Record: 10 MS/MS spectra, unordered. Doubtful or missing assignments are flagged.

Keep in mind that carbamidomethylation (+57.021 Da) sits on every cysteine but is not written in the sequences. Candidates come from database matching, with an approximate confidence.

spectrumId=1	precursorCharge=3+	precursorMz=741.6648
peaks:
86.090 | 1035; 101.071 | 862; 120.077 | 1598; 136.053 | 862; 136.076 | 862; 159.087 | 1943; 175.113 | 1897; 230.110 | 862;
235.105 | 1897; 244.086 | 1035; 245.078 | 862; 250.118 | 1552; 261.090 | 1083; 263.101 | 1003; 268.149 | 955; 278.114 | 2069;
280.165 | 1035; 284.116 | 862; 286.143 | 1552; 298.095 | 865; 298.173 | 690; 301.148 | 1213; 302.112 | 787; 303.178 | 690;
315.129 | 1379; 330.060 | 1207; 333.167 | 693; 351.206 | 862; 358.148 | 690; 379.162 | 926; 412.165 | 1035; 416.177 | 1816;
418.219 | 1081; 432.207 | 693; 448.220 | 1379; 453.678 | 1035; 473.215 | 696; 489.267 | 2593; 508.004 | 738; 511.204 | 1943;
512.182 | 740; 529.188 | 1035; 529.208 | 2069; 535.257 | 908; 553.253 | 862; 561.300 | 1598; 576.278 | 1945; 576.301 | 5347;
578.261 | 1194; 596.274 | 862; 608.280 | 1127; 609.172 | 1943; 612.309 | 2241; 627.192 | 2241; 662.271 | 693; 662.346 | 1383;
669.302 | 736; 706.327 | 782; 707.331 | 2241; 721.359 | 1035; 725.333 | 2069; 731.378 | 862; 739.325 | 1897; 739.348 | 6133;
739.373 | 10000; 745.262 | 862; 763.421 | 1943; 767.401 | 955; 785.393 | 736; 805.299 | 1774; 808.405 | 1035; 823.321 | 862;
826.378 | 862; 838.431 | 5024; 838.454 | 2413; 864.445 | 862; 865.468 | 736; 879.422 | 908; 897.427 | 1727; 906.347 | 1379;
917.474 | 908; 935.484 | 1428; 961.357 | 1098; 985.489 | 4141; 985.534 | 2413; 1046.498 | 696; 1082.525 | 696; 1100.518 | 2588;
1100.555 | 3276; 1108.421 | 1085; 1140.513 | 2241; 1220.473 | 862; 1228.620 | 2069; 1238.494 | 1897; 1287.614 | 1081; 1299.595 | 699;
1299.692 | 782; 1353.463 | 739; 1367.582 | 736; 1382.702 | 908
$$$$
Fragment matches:
- 303.178: y2 +QR
- 576.278: y4 +SW
- 739.348: y5 +Y
- 838.431: y6 +V
- 985.489: y7 +F
- 1100.518: y8 +D
- 1299.595: y10 +AQ
- 627.192: b5
- 1238.494: b11
- 1082.525: y8-H2O
- 529.208: b5-H3PO4
- 609.172: b5-H2O
- 725.333: b7-H3PO4
- 805.299: b7-H2O
- 826.378: b8-H3PO4
- 906.347: b8-H2O
- 897.427: b9-H3PO4
- 1140.513: b11-H3PO4
- 1220.473: b11-H2O
- 315.129: int(AQD)
- 416.177: int(TAQD)
- 101.071: imm. Q
- 136.076: imm. Y
Proposed peptides:
#1 WS[Phospho]DGTPVTAQDFVYSWQR (prob. 0.70)
#2 WSDGT[Phospho]PVTAQDFVYSWQR (prob. 0.25)
Positional isomers that this scan does not fully resolve.
Protein match: Periplasmic oligopeptide-binding protein OppA (oppA, P23843)

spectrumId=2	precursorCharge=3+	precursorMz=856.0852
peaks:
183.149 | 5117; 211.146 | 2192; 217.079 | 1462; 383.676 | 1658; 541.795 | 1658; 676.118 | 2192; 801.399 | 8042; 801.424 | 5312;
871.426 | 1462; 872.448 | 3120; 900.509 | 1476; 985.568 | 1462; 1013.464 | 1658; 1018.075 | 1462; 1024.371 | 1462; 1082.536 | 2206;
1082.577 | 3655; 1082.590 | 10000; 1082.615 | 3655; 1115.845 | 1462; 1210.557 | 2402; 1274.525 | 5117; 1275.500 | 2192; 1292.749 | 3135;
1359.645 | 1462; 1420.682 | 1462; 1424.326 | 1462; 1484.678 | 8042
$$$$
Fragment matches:
- 801.399: y7
- 872.448: y8 +A
- 1082.590: y10 +PL
- 541.795: y10(2+)
- 1274.525: b12
- 1484.678: b14 +PI
- 383.676: b7-H2O(2+)
- 183.149: int(PI-CO)
- 211.146: int(PI)
Proposed peptides:
#1 IHLDASM[Oxidation]SCAGDPIPLAPETVAER (prob. 0.60)
#2 anything else (prob. 0.40)

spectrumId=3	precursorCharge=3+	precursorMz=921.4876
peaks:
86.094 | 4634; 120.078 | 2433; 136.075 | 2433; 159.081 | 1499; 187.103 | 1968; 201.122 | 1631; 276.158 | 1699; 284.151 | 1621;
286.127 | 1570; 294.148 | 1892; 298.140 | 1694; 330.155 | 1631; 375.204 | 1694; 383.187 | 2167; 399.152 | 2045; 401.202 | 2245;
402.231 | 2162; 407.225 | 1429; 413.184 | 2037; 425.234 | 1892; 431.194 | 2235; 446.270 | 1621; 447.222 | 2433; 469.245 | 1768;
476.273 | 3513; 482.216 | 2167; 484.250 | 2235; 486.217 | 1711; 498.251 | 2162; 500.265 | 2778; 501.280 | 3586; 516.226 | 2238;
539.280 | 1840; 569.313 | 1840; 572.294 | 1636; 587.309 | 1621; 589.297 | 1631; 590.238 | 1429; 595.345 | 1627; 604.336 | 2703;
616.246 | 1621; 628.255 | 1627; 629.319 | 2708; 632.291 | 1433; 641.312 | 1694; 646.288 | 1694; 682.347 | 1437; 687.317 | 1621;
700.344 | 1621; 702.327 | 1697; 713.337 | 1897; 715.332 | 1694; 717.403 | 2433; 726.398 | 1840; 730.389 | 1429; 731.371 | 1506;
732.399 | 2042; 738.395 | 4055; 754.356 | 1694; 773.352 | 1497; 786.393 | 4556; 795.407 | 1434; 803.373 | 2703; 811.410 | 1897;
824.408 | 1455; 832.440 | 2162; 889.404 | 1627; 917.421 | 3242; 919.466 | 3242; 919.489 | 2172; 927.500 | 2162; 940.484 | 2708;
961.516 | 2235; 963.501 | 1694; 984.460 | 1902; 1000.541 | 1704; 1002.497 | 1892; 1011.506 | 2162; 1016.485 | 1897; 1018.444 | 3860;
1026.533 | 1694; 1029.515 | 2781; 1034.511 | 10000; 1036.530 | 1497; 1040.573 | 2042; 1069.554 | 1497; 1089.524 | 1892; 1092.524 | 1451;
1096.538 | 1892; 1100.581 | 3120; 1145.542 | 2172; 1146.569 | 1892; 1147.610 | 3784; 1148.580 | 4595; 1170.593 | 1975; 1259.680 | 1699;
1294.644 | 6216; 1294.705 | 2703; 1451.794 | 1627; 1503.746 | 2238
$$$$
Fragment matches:
- 276.158: y2 +EK
- 476.273: y4 +TV
- 604.336: y5 +Q
- 717.403: y6 +I
- 832.440: y7 +D
- 919.466: y8 +S
- 1034.511: y9 +D
- 1294.644: y11 +FL
- 629.319: b6
- 1029.515: b10
- 587.309: y5-NH3
- 1016.485: y9-H2O
- 425.234: b4-H2O
- 811.410: b8-H2O
- 1011.506: b10-H2O
- 1294.705: b13-H2O
- 401.202: int(LADT)
- 86.094: imm. L/I
- 120.078: imm. F
Proposed peptides:
#1 ESILADTVEALIGGVFLDSDIQTVEK (prob. 0.90)
Cleavages seen: 10 of 25
Protein match: Ribonuclease 3 (rnc, P0A7Y2)

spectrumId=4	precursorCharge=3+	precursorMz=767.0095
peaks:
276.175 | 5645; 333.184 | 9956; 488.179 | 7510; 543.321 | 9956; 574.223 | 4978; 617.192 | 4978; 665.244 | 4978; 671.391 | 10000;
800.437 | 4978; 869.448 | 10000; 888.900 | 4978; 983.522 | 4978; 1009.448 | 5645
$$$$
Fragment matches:
- 276.175: y2 +TR
- 671.391: y6
- 800.437: y7 +E
- 665.244: b6
- 869.448: y8-H3PO4
- 488.179: b5-NH3
Proposed peptides:
#1 FDGNACVLLNNNS[Phospho]EQPIGTR (prob. 0.90)
Cleavages seen: 4 of 19
Protein match: Large ribosomal subunit protein uL14 (rplN, P0ADY5)

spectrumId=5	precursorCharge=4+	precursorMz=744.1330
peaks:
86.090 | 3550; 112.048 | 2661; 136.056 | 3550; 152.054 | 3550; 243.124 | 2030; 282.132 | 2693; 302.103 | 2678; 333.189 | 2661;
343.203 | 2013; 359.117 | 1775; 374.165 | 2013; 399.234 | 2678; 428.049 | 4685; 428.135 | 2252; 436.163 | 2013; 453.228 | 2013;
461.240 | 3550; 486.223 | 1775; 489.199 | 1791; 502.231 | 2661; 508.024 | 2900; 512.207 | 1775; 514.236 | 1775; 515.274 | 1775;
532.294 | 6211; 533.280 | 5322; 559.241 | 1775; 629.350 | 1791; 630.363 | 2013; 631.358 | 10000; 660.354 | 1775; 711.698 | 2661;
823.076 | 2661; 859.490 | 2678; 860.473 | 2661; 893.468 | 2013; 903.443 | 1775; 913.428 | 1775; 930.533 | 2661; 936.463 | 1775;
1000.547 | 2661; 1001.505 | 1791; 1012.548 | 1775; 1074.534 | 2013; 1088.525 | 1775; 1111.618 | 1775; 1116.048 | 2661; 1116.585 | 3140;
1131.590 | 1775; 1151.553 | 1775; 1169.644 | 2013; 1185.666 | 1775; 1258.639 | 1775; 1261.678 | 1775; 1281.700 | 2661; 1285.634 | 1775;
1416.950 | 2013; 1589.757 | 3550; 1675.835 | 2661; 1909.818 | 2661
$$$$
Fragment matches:
- 333.189: y3 +GTR
- 461.240: y4 +Q
- 532.294: y5 +A
- 631.358: y6 +V
- 1116.585: y10
- 302.103: b3 +DDA
- 359.117: b4 +G
- 559.241: b6 +SL
- 428.135: b5-H2O
Proposed peptides:
#1 DDAGSLGGYLNLVHTSSGLWADIVAQGTR (prob. 0.90)
Cleavages seen: 8 of 28
Protein match: Antigen 43 (flu, P39180)

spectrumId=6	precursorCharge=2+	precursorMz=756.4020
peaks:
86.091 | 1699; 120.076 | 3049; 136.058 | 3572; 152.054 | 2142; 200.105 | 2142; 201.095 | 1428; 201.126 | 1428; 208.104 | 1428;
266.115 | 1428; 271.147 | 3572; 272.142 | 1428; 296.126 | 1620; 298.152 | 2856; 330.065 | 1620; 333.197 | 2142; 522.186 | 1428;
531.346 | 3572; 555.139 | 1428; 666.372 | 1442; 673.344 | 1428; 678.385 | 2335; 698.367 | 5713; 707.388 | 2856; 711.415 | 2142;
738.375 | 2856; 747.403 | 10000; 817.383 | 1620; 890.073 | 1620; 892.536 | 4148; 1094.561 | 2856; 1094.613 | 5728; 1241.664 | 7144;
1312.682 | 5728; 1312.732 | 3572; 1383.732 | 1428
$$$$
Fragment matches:
- 678.385: y6
- 892.536: y8 +TI
- 1241.664: y11 +FSD
- 1312.682: y12 +A
- 1383.732: y13 +A
- 200.105: b2 +QA
- 271.147: b3 +A
- 817.383: b8-NH3
- 747.403: precursor-H2O(2+)
Proposed peptides:
#1 QAAFSDTIFVVGTR (prob. 0.90)
Cleavages seen: 5 of 13
Protein match: Glutamate/aspartate import solute-binding protein (gltI, P37902)

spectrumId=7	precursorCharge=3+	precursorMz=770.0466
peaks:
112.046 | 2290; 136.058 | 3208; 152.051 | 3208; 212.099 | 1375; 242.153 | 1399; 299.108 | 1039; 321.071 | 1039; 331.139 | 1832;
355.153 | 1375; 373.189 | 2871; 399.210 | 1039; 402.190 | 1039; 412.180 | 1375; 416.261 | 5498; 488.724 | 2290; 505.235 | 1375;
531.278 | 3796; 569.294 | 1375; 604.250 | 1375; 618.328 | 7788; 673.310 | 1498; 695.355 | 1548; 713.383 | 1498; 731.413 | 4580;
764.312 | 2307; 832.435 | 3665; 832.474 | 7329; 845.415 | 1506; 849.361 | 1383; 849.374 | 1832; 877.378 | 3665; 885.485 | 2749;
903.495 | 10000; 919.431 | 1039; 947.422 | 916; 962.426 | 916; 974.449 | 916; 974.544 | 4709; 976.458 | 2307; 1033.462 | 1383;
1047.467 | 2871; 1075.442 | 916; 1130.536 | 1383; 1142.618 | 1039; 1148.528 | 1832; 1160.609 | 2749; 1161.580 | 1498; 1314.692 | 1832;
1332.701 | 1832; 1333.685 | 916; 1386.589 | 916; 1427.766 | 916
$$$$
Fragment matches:
- 416.261: y4
- 618.328: y6 +SD
- 731.413: y7 +I
- 832.474: y8 +T
- 903.495: y9 +A
- 974.544: y10 +A
- 1160.609: y12 +GE
- 1332.701: y14 +AT
- 242.153: b2 +IQ
- 373.189: b3 +M
- 604.250: b5 +AC
- 877.378: b7 +CL
- 976.458: b8 +V
- 1047.467: b9 +A
- 1148.528: b10 +T
- 713.383: y7-H2O
- 885.485: y9-H2O
- 1314.692: y14-H2O
- 1130.536: b10-H2O
- 321.071: int(CC)
Proposed peptides:
#1 IQMACCLVATGEAATISDGLAR (prob. 0.99)
Cleavages seen: 13 of 21
Protein match: Uncharacterized protein YbiB (ybiB, P30177)

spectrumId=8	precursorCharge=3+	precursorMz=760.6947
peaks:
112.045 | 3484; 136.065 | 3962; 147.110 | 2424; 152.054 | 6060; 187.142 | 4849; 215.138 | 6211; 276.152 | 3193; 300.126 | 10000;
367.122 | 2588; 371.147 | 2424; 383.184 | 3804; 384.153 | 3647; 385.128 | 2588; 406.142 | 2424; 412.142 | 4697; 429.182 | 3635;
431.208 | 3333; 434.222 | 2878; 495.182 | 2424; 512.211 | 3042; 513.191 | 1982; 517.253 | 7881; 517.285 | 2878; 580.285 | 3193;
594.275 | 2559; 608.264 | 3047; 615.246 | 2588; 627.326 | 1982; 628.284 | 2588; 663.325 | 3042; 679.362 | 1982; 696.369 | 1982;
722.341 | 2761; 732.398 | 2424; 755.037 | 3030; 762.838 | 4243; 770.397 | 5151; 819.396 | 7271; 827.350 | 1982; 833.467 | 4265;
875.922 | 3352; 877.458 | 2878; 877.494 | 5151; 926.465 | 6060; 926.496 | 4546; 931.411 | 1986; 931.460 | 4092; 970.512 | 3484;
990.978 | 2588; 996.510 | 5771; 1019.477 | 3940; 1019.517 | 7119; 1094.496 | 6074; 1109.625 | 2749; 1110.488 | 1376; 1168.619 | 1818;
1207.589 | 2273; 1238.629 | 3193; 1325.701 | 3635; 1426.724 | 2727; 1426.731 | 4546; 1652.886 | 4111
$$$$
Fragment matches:
- 276.152: y2 +EK
- 434.222: y4 +SA
- 615.246: y5 +T[Phospho]
- 931.411: y8 +TSK
- 1094.496: y9 +Y
- 762.838: y13(2+)
- 819.396: y14(2+) +L
- 875.922: y15(2+) +I
- 926.465: y16(2+) +T
- 990.978: y17(2+) +E
- 1019.477: y18(2+) +G
- 300.126: b4
- 517.253: y5-H3PO4
- 732.398: y7-H3PO4
- 996.510: y9-H3PO4
- 1238.629: y11-H3PO4
- 663.325: y12-H3PO4(2+)
- 1426.724: y13-H3PO4
- 770.397: y14-H3PO4(2+)
- 1652.886: y15-H3PO4
- 877.458: y16-H3PO4(2+)
- 970.512: y18-H3PO4(2+)
- 412.142: b5-NH3
- 512.211: b6-H2O
- 513.191: b6-NH3
- 187.142: int(TI-CO)
- 215.138: int(TI)
Proposed peptides:
#1 AGNGETILTSELYTSKT[Phospho]SAEK (prob. 0.70)
#2 AGNGETILTSELYTSKTS[Phospho]AEK (prob. 0.15)
#3 AGNGETILTSELYTS[Phospho]KTSAEK (prob. 0.10)
Positional isomers that this scan does not fully resolve.
Protein match: UPF0339 protein YegP (yegP, P76402)

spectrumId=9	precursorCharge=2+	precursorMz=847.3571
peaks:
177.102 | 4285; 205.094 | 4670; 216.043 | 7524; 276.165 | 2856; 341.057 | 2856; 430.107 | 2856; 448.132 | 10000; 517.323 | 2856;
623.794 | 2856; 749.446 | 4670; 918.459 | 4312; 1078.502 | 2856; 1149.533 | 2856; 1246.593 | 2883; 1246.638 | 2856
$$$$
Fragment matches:
- 918.459: y9
- 1078.502: y10 +C
- 1149.533: y11 +A
- 1246.593: y12 +P
- 623.794: y12(2+)
- 205.094: b2 +GF
- 448.132: b3 +Y[Phospho]
- 430.107: b3-H2O
- 177.102: a2
- 216.043: imm. Y(ph)
Proposed peptides:
#1 GFY[Phospho]PACGALCAGIEK (prob. 0.90)
Cleavages seen: 5 of 14
Protein match: Ribonucleotide monophosphatase NagD (nagD, P0AF25)

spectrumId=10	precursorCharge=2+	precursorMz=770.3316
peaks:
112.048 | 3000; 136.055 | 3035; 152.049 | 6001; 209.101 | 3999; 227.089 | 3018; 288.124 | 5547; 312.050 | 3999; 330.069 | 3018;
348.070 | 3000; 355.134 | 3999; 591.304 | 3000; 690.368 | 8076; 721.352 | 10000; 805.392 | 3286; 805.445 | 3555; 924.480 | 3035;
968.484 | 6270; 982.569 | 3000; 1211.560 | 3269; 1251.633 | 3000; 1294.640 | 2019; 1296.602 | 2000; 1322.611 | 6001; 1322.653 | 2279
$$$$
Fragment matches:
- 591.304: y5
- 690.368: y6 +V
- 805.392: y7 +D
- 1211.560: y10 +GWY
Proposed peptides:
#1 FT[Phospho]GWYDVDLSEK (prob. 0.85)
#2 anything else (prob. 0.15)
Cleavages seen: 4 of 11
Protein match: 2,3-bisphosphoglycerate-dependent phosphoglycerate mutase (gpmA, P62709)

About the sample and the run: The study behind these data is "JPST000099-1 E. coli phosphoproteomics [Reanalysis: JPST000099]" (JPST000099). In terms of species, the sample is from Escherichia coli. Digestion was done with trypsin. The peptides were measured on TripleTOF 5600.